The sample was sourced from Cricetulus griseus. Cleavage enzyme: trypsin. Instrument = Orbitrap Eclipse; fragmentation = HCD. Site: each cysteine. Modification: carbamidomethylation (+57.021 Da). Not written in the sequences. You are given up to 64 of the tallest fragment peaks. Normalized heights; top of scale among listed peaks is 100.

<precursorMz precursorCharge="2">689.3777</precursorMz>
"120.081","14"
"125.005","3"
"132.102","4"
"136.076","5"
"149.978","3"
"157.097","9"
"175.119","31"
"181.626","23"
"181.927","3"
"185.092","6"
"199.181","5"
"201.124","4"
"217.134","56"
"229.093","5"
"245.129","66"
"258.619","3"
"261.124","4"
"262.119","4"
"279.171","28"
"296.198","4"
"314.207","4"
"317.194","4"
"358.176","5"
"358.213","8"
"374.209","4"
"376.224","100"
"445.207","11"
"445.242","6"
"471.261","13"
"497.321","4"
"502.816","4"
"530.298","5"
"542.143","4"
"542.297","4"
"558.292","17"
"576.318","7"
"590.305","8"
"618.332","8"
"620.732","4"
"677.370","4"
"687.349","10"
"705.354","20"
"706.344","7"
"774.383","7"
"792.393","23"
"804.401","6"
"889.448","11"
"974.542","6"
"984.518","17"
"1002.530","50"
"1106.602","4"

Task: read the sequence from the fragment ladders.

The 2+ precursor ion, m/z 689.3777, has neutral mass 1376.741 Da.

y series read C-terminus first; origin at water plus a proton (19.018):
y1 132.102: +113.084 = L/I
y2 279.171: +147.069 = F
y3 376.224: +97.053 = P
End of the y ladder to MH+: 1001.52 = a gap, not read here

Take a proton (1.007) as the start and read the b series from the N-terminus:
b2 185.092: +184.085 = possibly P + S (order not shown)
b4 445.207: +260.115 = possibly L/I + M(+15.99), or P + Y (order not shown)
b5 558.292: +113.085 = L/I
b6 705.354: +147.062 = F
b7 792.393: +87.039 = S
b8 889.448: +97.055 = P
b9 1002.530: +113.082 = L/I
Mass difference, last b ion to MH+ minus H2O: 357.21 = a gap, not read here

Reading, N- to C-terminus: (184.085 Da)(260.115 Da)LFSPLPFL (unresolved stretches are given as masses). Read L as L or I.

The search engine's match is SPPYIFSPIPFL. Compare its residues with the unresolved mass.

- SP: calculated 184.085, observed 184.085
- PY: calculated 260.116, observed 260.115
Peptide mass: 1376.738 Da (calculated).

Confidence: 0.99
Assigned peaks: [(132.102, "y1"), (279.171, "y2"), (376.224, "y3"), (185.092, "b2"), (445.207, "b4"), (558.292, "b5"), (705.354, "b6"), (792.393, "b7"), (889.448, "b8"), (1002.530, "b9"), (358.213, "y3-18"), (687.349, "b6-18"), (774.383, "b7-18"), (984.518, "b9-18"), (157.097, "a2"), (530.298, "a5"), (677.370, "a6"), (974.542, "a9"), (217.134, "internal PF-28"), (245.129, "internal PF"), (261.124, "internal PY"), (358.176, "internal PPY"), (374.209, "internal PYI"), (445.242, "internal IFSP"), (471.261, "internal PPYI"), (618.332, "internal PPYIF"), (120.081, "imm(F)"), (136.076, "imm(Y)")]